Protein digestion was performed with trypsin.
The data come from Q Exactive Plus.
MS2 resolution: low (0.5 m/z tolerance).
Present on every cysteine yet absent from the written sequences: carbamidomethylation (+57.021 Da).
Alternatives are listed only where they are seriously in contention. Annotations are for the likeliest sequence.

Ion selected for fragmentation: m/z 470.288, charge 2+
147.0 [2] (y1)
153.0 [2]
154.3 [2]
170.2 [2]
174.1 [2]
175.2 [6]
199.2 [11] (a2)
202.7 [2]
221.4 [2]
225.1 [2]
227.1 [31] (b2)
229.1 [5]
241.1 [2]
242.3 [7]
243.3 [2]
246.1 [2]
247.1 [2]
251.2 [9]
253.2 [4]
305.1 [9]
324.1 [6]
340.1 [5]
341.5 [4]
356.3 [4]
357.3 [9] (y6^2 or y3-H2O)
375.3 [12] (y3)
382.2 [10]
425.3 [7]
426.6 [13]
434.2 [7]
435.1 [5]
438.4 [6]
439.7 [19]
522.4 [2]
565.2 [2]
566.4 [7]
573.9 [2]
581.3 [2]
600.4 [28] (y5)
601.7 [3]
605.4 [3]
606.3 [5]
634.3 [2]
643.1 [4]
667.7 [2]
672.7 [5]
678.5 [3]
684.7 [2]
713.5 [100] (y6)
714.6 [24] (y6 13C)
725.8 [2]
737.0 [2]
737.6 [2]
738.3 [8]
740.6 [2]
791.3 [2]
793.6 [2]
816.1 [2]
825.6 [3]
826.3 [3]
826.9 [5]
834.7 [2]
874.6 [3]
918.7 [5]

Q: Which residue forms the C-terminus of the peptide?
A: Lysine, i.e. K.

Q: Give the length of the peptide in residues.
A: It contains 8 residues.

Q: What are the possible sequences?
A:
1) LLLQPPMK - very likely, 85%
2) another sequence or form - long shot, 15%

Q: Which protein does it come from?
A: Uncharacterized protein YdcI (ydcI, O31489), residues 312 to 319.

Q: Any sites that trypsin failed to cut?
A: No missed sites.

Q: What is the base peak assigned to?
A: The peak at m/z 713.5 is assigned to y6, which represents the last 6 residues (LQPPMK), charge 1+.